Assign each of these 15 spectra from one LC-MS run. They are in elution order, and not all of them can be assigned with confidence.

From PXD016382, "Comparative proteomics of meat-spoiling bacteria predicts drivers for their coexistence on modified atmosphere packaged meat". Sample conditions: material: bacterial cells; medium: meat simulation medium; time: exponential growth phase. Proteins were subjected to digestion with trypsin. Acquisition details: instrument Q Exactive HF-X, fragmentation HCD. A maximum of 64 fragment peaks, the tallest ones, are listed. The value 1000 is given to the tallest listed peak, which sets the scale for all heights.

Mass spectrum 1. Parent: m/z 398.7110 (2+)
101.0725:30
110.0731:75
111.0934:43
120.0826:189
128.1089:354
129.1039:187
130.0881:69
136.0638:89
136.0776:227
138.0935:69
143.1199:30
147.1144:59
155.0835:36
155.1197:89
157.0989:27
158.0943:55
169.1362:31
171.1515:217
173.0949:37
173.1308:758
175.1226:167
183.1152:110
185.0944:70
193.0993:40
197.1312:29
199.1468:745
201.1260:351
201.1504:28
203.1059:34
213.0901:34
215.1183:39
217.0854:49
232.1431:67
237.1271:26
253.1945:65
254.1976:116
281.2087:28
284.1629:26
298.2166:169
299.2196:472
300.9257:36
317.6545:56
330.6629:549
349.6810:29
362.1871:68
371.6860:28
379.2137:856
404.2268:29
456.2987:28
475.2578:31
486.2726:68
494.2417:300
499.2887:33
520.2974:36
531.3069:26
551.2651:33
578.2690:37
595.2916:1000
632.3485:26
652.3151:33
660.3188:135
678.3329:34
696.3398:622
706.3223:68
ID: VTTDFGR via the M+1 peak - very strong
Calculated mass: 794.3923 Da; Share of listed intensity explained: 51%
Peak annotations: 120.08 [F immonium]; 158.09 [y1-NH3]; 173.13 [a2]; 175.12 [y1]; 183.12 [b2-H2O]; 185.09 [int(TT-H2O)]; 201.13 [b2]; 203.11 [int(TT)]; 215.12 [y2-NH3]; 217.09 [int(TD)]; 232.14 [y2]; 284.16 [b3-H2O]; 362.19 [y3-NH3]; 379.21 [y3]; 494.24 [y4]; 578.27 [y5-NH3]; 595.29 [y5]; 678.33 [y6-H2O]; 696.34 [y6]

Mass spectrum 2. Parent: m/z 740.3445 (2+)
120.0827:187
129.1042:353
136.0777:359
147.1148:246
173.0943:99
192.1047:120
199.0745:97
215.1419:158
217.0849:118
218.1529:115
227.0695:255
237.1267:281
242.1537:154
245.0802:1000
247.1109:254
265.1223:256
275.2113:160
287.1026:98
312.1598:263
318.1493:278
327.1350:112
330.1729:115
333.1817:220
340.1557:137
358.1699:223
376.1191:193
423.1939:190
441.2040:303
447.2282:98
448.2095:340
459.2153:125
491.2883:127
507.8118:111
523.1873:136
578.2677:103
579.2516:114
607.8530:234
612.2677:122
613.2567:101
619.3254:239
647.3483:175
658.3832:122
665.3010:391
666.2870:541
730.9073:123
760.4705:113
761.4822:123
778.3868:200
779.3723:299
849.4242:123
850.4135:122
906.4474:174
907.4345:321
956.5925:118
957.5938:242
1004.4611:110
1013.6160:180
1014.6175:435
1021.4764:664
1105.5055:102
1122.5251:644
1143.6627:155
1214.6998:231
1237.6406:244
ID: EDITNGAISMN(deam)GEK - strong
Calculated mass: 1478.6559 Da; Precursor mass error: +12.5 ppm; Share of listed intensity explained: 48%
Peak annotations: 129.10 [y1-H2O]; 147.11 [y1]; 215.14 [int(IT)]; 217.08 [a2]; 227.07 [b2-H2O]; 242.15 [int(GAI)]; 245.08 [b2]; 330.17 [a3]; 333.18 [y3]; 340.16 [b3-H2O]; 358.17 [b3]; 441.20 [b4-H2O]; 448.21 [y4]; 459.22 [b4]; 579.25 [y5]; 612.27 [b6-H2O]; 613.26 [b6-NH3]; 666.29 [y6]; 779.37 [y7]; 850.41 [y8]; 907.43 [y9]; 1021.48 [y10]; 1105.51 [y11-NH3]; 1122.53 [y11]

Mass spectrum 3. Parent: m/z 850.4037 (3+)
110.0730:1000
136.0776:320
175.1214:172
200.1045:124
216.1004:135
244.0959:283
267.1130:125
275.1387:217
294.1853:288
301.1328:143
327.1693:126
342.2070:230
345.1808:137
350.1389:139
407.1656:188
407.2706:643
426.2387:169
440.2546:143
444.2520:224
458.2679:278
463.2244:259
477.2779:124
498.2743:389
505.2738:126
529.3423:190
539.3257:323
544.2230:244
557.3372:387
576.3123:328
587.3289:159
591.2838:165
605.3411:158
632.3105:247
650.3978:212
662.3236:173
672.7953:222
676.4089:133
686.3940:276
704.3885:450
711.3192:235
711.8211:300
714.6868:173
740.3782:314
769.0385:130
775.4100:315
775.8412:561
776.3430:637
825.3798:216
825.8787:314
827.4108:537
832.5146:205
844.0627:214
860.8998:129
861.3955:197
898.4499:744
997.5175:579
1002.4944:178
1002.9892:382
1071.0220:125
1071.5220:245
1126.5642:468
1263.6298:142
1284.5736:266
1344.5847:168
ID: NEYHYEATYLHEVASGANPPER via the M+2 peak - very strong
Calculated mass: 2546.1462 Da; Share of listed intensity explained: 58%
Peak annotations: 110.07 [H immonium]; 136.08 [Y immonium]; 175.12 [y1]; 216.10 [a2]; 244.10 [b2]; 267.11 [int(HE)]; 301.13 [int(YH)]; 407.17 [b3]; 498.27 [y4]; 544.22 [b4]; 632.31 [y12²⁺]; 711.32 [b11²⁺]; 711.82 [b11²⁺ isotope]; 740.38 [y7]; 775.84 [b12²⁺]; 776.34 [b12²⁺ isotope]; 825.38 [b13²⁺]; 825.88 [b13²⁺ isotope]; 827.41 [y8]; 844.06 [precursor-NH3³⁺]; 860.90 [b14²⁺]; 861.40 [b14²⁺ isotope]; 898.45 [y9]; 997.52 [y10]; 1002.49 [y18²⁺]; 1002.99 [y18²⁺ isotope]; 1071.02 [y19²⁺]; 1071.52 [y19²⁺ isotope]; 1126.56 [y11]; 1263.63 [y12]; 1284.57 [b10]

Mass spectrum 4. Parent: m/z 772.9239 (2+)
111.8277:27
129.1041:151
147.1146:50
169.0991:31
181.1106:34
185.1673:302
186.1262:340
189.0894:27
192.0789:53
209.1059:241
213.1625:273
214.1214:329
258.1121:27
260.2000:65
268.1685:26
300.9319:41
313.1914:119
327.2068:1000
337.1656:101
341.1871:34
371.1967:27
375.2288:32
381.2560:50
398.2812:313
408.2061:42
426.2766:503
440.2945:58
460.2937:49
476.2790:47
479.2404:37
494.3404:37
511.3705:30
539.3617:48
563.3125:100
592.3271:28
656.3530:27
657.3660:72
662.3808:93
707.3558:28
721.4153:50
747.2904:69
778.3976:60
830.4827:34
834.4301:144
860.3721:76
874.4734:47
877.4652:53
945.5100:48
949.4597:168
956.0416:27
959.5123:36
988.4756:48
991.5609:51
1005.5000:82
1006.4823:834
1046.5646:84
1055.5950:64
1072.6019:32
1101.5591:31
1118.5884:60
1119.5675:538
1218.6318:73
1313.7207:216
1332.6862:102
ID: IVNVIGN(deam)GDVSTDIK - very strong
Calculated mass: 1543.8094 Da; Precursor mass error: +15.5 ppm; Share of listed intensity explained: 73%
Peak annotations: 129.10 [y1-H2O]; 147.11 [y1]; 185.17 [a2]; 186.13 [int(VN-CO)]; 189.09 [int(ST)]; 213.16 [b2]; 214.12 [int(VN)]; 260.20 [y2]; 313.19 [int(VNV)]; 327.21 [b3]; 375.23 [y3]; 398.28 [a4]; 426.28 [b4]; 476.28 [y4]; 511.37 [a5]; 539.36 [b5]; 563.31 [y5]; 662.38 [y6]; 834.43 [y8]; 949.46 [y9]; 988.48 [y10-H2O]; 1006.48 [y10]; 1101.56 [y11-H2O]; 1119.57 [y11]; 1218.63 [y12]; 1332.69 [y13]

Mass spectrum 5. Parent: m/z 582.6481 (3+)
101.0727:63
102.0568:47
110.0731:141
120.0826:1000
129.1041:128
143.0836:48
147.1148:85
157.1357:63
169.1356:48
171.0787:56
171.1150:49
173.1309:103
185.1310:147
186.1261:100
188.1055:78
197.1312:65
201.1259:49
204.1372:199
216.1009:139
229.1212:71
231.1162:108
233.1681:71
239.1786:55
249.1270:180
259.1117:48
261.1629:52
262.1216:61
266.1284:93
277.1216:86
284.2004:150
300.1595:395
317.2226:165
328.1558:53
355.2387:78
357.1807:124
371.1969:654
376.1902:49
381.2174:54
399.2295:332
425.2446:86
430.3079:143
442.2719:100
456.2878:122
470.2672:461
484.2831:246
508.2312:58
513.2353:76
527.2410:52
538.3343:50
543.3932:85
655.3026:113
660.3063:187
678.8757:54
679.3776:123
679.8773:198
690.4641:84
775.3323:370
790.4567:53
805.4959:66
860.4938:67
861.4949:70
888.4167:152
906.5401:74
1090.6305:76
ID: FNQHQPSTDFLLLGK via the M+1 peak - very strong
Calculated mass: 1743.8944 Da; Share of listed intensity explained: 34%
Peak annotations: 101.07 [Q immonium]; 110.07 [H immonium]; 120.08 [F immonium]; 129.10 [y1-H2O]; 147.11 [y1]; 186.13 [y2-H2O]; 204.14 [y2]; 262.12 [b2]; 284.20 [int(LLG)]; 317.22 [y3]; 328.16 [b5²⁺]; 376.19 [int(DFL)]; 430.31 [y4]; 508.23 [int(NQHQ)]; 527.24 [b4]; 543.39 [y5]; 655.30 [b5]; 690.46 [y6]; 805.50 [y7]; 906.54 [y8]; 1090.63 [y10]

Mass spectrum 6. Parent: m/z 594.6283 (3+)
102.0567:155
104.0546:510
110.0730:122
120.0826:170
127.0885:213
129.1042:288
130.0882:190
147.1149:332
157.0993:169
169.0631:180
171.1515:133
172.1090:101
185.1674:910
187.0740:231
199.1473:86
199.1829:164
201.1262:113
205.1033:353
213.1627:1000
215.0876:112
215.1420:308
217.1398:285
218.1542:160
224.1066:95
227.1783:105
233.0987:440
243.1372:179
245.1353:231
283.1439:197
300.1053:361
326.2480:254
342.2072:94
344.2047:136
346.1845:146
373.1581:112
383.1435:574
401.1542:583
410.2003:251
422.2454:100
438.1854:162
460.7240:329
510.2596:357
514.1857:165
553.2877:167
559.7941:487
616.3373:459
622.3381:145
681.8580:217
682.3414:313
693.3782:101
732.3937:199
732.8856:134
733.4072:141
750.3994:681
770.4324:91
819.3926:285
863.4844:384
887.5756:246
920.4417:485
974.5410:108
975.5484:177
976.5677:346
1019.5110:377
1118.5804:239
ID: EGMTMIVVTHEMGFAK via the M+1 peak - very strong
Calculated mass: 1779.8358 Da; Share of listed intensity explained: 65%
Peak annotations: 102.06 [a1]; 104.05 [M immonium]; 110.07 [H immonium]; 120.08 [F immonium]; 129.10 [y1-H2O]; 130.09 [y1-NH3]; 147.11 [y1]; 169.06 [b2-H2O]; 171.15 [int(VV-CO)]; 185.17 [int(IV-CO)]; 187.07 [b2]; 199.15 [int(VV)]; 201.13 [y2-NH3]; 205.10 [int(MT-CO)]; 213.16 [int(IV)]; 215.09 [int(MT-H2O)]; 217.14 [int(MI-CO)]; 218.15 [y2]; 233.10 [int(MT)]; 245.14 [int(MI)]; 300.11 [b3-H2O]; 344.20 [int(MIV)]; 346.18 [int(TMI)]; 401.15 [b4-H2O]; 410.20 [y7²⁺]; 422.25 [y4]; 460.72 [y8²⁺]; 510.26 [y9²⁺]; 553.29 [y5]; 559.79 [y10²⁺]; 616.34 [y11²⁺]; 681.86 [y12²⁺]; 819.39 [y7]; 920.44 [y8]; 1019.51 [y9]; 1118.58 [y10]

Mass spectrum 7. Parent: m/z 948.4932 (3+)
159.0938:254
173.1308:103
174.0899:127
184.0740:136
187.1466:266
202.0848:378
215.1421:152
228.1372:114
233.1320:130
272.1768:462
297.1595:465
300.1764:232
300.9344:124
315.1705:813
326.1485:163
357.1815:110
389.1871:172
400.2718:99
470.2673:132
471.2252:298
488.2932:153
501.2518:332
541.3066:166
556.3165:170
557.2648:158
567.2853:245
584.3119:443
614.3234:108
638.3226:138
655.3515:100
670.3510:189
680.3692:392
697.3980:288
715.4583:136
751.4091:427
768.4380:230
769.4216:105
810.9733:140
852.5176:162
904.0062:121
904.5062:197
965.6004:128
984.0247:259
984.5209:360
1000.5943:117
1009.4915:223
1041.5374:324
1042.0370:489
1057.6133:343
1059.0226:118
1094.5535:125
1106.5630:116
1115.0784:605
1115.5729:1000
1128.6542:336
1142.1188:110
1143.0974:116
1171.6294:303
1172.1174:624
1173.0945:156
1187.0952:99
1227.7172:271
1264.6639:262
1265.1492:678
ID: NSIWLFDC(cam)GEGTQQQILHTTLKPR via the M+1 peak - strong
Calculated mass: 2841.4232 Da; Share of listed intensity explained: 45%
Peak annotations: 159.09 [W immonium]; 174.09 [a2]; 184.07 [b2-H2O]; 202.08 [b2]; 272.18 [y2]; 297.16 [b3-H2O]; 315.17 [b3]; 400.27 [y3]; 501.25 [b4]; 715.46 [y6]; 810.97 [y14²⁺]; 852.52 [y7]; 904.01 [y16²⁺]; 904.51 [y16²⁺ isotope]; 965.60 [y8]; 984.02 [y17²⁺]; 984.52 [y17²⁺ isotope]; 1041.54 [y18²⁺]; 1042.04 [y18²⁺ isotope]; 1106.56 [y19-NH3²⁺]; 1115.08 [y19²⁺]; 1115.57 [y19²⁺ isotope]; 1264.66 [y21²⁺]

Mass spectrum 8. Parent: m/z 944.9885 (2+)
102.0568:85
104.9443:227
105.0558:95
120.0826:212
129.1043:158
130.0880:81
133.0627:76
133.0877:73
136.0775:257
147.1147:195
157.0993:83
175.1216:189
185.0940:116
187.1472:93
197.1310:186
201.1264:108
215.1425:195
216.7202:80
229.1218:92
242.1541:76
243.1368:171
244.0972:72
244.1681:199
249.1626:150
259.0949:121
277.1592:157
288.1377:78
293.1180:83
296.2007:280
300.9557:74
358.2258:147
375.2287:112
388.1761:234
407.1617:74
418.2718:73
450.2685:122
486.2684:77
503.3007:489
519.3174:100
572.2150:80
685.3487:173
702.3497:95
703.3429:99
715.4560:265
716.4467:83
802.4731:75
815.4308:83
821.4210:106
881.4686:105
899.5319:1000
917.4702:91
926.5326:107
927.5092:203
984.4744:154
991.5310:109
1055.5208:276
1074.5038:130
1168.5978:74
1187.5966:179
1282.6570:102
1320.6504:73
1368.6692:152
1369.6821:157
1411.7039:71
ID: LTVYENIAYAM(ox)EVVEK via the M+1 peak - very strong
Calculated mass: 1886.9336 Da; Share of listed intensity explained: 29%
Peak annotations: 102.06 [E immonium]; 129.10 [y1-H2O]; 130.09 [y1-NH3]; 136.08 [Y immonium]; 147.11 [y1]; 187.15 [a2]; 197.13 [b2-H2O]; 215.14 [b2]; 296.20 [b3-H2O]; 375.23 [y3]; 407.16 [int(YEN)]; 702.35 [b6-H2O]; 703.34 [b6-NH3]; 815.43 [b7-H2O]; 821.42 [y7]; 984.47 [y8]; 1055.52 [y9]; 1168.60 [y10]; 1282.66 [y11]; 1411.70 [y12]

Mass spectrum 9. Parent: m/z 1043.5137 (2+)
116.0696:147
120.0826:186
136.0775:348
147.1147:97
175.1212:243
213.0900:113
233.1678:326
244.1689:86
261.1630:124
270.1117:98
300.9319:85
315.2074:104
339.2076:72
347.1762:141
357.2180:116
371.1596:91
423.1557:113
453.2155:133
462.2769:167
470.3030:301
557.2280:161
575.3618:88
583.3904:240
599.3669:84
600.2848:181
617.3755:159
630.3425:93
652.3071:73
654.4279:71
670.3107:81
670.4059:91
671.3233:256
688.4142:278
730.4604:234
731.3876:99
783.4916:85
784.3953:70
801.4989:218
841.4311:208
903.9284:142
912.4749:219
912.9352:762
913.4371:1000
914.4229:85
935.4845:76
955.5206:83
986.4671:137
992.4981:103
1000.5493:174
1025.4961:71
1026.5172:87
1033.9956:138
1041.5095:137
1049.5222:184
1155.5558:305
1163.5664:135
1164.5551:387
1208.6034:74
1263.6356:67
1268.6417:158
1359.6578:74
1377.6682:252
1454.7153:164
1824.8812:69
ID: IFPDGTGEINEAGLAFYDR via the M+1 peak - very strong
Calculated mass: 2083.9851 Da; Share of listed intensity explained: 49%
Peak annotations: 120.08 [F immonium]; 136.08 [Y immonium]; 175.12 [y1]; 233.17 [a2]; 261.16 [b2]; 270.11 [int(PDG)]; 371.16 [int(PDGT)]; 453.22 [y3]; 557.23 [int(PDGTGE)]; 600.28 [y4]; 671.32 [y5]; 841.43 [y7]; 903.93 [y17-H2O²⁺]; 912.47 [y8]; 912.94 [y17²⁺]; 913.44 [y17²⁺ isotope]; 986.47 [y18²⁺]; 1041.51 [y9]; 1155.56 [y10]; 1268.64 [y11]; 1454.72 [y13]

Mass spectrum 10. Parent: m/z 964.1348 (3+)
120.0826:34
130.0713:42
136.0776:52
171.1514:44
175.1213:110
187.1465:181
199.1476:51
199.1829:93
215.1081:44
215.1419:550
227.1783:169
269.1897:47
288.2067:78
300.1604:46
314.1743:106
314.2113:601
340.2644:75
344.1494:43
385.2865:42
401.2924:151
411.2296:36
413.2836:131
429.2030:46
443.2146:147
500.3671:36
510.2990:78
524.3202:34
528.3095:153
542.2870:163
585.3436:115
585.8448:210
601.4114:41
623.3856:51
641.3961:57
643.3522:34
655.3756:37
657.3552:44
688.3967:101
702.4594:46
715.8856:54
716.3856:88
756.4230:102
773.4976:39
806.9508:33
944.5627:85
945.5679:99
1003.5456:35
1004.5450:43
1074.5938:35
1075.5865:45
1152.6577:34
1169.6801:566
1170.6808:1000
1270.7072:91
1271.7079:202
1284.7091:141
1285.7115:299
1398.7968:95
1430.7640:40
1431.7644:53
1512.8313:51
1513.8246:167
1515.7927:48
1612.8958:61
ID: no peptide assigned

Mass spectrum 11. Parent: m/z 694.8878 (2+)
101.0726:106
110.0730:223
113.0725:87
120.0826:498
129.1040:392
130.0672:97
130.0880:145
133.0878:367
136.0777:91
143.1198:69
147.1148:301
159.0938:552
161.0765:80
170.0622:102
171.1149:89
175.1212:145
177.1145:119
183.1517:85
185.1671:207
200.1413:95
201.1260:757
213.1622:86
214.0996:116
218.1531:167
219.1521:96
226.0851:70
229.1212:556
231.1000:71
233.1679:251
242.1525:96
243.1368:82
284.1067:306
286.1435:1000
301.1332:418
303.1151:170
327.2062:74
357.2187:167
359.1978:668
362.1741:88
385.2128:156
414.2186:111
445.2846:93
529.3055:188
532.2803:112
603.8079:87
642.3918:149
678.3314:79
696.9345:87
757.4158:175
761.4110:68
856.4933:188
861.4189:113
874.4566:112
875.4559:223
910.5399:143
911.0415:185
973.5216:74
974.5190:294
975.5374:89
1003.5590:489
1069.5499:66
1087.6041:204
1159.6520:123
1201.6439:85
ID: DLGVFVDIGLPDK via the M+1 peak - very strong
Calculated mass: 1386.7395 Da; Share of listed intensity explained: 49%
Peak annotations: 120.08 [F immonium]; 129.10 [y1-H2O]; 130.09 [y1-NH3]; 143.12 [int(LG-CO)]; 147.11 [y1]; 171.11 [int(LG)]; 201.13 [a2]; 229.12 [b2]; 286.14 [b3]; 357.22 [a4]; 359.20 [y3]; 362.17 [int(FVD)]; 385.21 [b4]; 529.31 [y5]; 532.28 [b5]; 642.39 [y6]; 757.42 [y7]; 856.49 [y8]; 1003.56 [y9]; 1159.65 [y11]

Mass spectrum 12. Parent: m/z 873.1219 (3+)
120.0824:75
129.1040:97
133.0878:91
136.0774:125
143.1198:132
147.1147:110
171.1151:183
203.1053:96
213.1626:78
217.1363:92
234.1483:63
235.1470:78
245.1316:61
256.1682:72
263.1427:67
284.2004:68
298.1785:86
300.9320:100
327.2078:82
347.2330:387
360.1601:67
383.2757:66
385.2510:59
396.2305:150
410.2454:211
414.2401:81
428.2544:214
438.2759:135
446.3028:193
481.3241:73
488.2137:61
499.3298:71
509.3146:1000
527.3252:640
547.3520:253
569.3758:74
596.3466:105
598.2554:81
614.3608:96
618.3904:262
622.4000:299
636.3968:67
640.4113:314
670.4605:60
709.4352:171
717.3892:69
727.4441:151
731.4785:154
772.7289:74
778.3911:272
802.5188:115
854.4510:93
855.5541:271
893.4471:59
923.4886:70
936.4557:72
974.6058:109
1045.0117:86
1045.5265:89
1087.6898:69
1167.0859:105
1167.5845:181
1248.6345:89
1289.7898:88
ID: GILPFDQTEVTGLDYLHEAEGAIK via the M+1 peak - strong
Calculated mass: 2615.3119 Da; Share of listed intensity explained: 16%
Peak annotations: 120.08 [F immonium]; 129.10 [y1-H2O]; 136.08 [Y immonium]; 143.12 [a2]; 147.11 [y1]; 171.12 [b2]; 284.20 [b3]; 717.39 [y7]; 778.39 [y21³⁺]; 854.45 [y8]; 1167.09 [y21²⁺]; 1167.58 [y21²⁺ isotope]

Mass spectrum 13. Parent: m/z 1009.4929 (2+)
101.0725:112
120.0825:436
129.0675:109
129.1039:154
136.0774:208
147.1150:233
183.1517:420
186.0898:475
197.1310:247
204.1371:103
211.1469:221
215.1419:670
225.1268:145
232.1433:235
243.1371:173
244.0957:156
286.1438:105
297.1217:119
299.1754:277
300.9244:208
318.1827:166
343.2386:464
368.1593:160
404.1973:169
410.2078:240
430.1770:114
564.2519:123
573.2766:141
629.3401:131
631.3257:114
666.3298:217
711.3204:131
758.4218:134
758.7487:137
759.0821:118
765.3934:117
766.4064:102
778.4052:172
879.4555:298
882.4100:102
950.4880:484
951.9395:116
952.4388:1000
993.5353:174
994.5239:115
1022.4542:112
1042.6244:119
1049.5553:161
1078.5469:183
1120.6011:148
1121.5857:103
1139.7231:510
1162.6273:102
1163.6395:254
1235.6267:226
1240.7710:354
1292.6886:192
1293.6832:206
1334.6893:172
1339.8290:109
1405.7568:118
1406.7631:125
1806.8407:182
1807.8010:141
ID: LPPEGQEMIFYFMDNGK via the M+2 peak - moderate
Peak annotations: 101.07 [Q immonium]; 120.08 [F immonium]; 129.10 [y1-H2O]; 136.08 [Y immonium]; 147.12 [y1]; 183.15 [a2]; 204.14 [y2]; 211.15 [b2]; 318.18 [y3]; 564.25 [y5]; 711.32 [y6]; 882.41 [b8]; 951.94 [y16²⁺]; 952.44 [y16²⁺ isotope]

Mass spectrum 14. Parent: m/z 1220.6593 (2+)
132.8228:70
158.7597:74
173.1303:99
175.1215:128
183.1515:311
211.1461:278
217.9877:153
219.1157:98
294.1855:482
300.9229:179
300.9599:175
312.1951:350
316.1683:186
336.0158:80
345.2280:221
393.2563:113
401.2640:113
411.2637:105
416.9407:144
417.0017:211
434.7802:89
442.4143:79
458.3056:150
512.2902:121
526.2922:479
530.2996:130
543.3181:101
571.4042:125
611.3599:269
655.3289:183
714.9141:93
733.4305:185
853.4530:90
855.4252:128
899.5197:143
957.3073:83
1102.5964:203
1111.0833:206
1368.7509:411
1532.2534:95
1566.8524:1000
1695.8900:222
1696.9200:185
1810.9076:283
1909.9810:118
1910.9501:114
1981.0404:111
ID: FAPITVDEPTPEEAEEILLGLR via the M+1 peak - strong
Calculated mass: 2438.2581 Da; Share of listed intensity explained: 67%
Peak annotations: 175.12 [y1]; 183.15 [int(PI-CO)]; 211.15 [int(PI)]; 219.12 [b2]; 294.19 [int(PIT-H2O)]; 312.20 [int(PIT)]; 316.17 [b3]; 345.23 [y3]; 411.26 [int(PITV)]; 458.31 [y4]; 512.29 [b5-H2O]; 526.29 [int(PITVD)]; 530.30 [b5]; 571.40 [y5]; 611.36 [b6-H2O]; 855.43 [b8-H2O]; 1102.60 [y20-NH3²⁺]; 1111.08 [y20²⁺]; 1368.75 [y12]; 1566.85 [y14]; 1695.89 [y15]; 1810.91 [y16]; 1909.98 [y17]

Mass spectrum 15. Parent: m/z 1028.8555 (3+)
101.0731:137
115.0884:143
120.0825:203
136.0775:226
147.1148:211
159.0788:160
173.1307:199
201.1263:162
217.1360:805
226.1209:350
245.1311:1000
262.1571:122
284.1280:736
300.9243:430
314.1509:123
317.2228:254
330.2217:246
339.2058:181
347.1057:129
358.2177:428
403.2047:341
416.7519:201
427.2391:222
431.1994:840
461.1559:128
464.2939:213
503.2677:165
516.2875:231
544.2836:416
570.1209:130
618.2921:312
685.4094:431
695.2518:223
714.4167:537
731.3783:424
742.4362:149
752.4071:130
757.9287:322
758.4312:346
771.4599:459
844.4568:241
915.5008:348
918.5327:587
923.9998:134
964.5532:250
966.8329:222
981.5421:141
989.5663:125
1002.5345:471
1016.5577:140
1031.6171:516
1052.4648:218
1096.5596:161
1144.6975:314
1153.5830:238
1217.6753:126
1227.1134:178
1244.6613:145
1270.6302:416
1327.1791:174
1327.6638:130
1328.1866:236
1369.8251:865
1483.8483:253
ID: DAPFISFNC(cam)ADYAQNPQLLFGHIFGIK via the M+1 peak - very strong
Calculated mass: 3082.5011 Da; Share of listed intensity explained: 65%
Peak annotations: 101.07 [Q immonium]; 120.08 [F immonium]; 136.08 [Y immonium]; 147.11 [y1]; 159.08 [a2]; 173.13 [int(IS-CO)]; 201.13 [int(IS)]; 217.14 [int(PF-CO)]; 226.12 [int(PQ)]; 245.13 [int(PF)]; 284.13 [b3]; 314.15 [int(AQN)]; 317.22 [y3]; 339.21 [int(PQL)]; 347.11 [int(C(cam)AD)]; 358.22 [int(PFI)]; 403.20 [a4]; 431.20 [b4]; 464.29 [y4]; 516.29 [a5]; 544.28 [b5]; 685.41 [y12²⁺]; 742.44 [y13²⁺]; 771.46 [y7]; 918.53 [y8]; 1016.56 [y18²⁺]; 1031.62 [y9]; 1052.46 [b9]; 1096.56 [y19²⁺]; 1144.70 [y10]; 1153.58 [y20²⁺]; 1227.11 [y21²⁺]; 1270.63 [y22²⁺]; 1327.18 [y23²⁺]; 1369.83 [y12]; 1483.85 [y13]